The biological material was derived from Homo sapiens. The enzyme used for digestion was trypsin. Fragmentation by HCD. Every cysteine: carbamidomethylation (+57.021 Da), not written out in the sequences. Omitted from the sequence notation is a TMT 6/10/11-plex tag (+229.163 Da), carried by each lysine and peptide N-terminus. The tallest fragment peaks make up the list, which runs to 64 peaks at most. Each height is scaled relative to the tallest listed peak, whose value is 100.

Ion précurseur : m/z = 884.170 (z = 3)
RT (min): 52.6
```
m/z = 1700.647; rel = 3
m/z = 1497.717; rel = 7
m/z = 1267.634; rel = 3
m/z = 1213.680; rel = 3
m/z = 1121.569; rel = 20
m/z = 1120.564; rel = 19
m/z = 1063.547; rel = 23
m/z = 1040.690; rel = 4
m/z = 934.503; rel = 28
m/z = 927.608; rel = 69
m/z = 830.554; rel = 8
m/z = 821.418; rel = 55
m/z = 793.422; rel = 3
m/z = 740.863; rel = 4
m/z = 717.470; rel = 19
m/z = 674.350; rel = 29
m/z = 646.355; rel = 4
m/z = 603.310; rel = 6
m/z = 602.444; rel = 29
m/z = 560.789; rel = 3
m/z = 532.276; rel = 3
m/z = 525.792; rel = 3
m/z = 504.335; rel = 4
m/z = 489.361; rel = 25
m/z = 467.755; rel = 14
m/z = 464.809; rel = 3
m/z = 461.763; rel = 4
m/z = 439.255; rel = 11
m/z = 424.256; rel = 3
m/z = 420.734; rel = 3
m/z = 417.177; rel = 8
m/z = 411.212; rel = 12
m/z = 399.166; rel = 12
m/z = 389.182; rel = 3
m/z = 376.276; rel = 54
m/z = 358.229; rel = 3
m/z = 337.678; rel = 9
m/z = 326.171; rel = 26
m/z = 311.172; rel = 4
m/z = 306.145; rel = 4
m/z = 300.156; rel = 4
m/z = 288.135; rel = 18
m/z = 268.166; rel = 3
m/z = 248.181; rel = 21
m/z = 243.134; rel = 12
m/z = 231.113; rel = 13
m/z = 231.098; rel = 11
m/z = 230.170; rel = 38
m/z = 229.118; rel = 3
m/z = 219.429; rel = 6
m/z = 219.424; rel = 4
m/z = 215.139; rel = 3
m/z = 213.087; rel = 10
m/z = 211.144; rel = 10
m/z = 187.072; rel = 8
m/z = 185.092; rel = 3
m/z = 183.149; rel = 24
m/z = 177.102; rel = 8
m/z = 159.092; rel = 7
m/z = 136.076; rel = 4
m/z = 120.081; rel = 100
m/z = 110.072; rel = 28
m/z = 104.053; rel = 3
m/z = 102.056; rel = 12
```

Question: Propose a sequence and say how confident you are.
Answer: {"QMNAFLEGFTELLPIDLIK": "high"}

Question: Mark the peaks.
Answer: y1+ 376.276; y2+ 489.361; y3+ 602.444; y4+ 717.470; y5+ 830.554; y6+ 927.608; y7+ 1040.690; b1+ 358.229; b3+ 603.310; b4+ 674.350; b5+ 821.418; b6+ 934.503; b7+ 1063.547; b8+ 1120.564; b9+ 1267.634; b11+ 1497.717; a4+ 646.355; a5+ 793.422; internal LP-CO 183.149; internal EG 187.072; internal LP 211.144; internal TE-H2O 213.087; internal LE-CO 215.139; internal ID 229.118; internal TE 231.098; internal LE 243.134; internal GFT-H2O 288.135; internal LEG 300.156; internal GFT 306.145; internal PID 326.171; internal LPID 439.255; imm(E) 102.056; imm(M) 104.053; imm(F) 120.081; intact tag 230.170; b8+ isotope 1121.569

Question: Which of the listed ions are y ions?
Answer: y1, y2, y3, y4, y5, y6 and y7.

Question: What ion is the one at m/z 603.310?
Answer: The signal at m/z 603.310 corresponds to b3+, namely the first 3 residues (QMN), charge 1+.